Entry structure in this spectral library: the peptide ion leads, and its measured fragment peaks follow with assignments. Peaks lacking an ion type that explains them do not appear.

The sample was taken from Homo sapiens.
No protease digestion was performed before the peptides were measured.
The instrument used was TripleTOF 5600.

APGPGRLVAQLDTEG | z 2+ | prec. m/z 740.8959
187.069 559 y2-H2O
474.284 245 b10²⁺
588.332 526 b12²⁺
703.372 480 b14²⁺
748.445 488 b8
819.477 999 b9
947.543 968 b10
1032.635 365 a11
1060.633 615 b11
1101.602 275 y10
1175.651 645 b12
1258.657 272 b13-H2O
1276.717 607 b13
1312.685 327 y13
Certainty: 99%

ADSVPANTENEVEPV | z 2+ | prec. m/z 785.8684
118.085 32 y1
187.071 40 b2
215.138 999 y2
256.093 210 b3-H2O
274.095 87 b3
283.138 45 PAN internal
326.175 34 y3-H2O
344.177 34 y3
355.159 113 b4-H2O
373.168 34 b4
384.191 64 PANT internal
513.234 65 PANTE internal
627.272 33 PANTEN internal
738.314 38 b8-H2O
756.343 60 b8
1110.489 29 b11-H2O
1128.498 33 b11
1198.558 46 y11
1338.573 53 b13-H2O
1356.592 100 b13
Certainty: 99%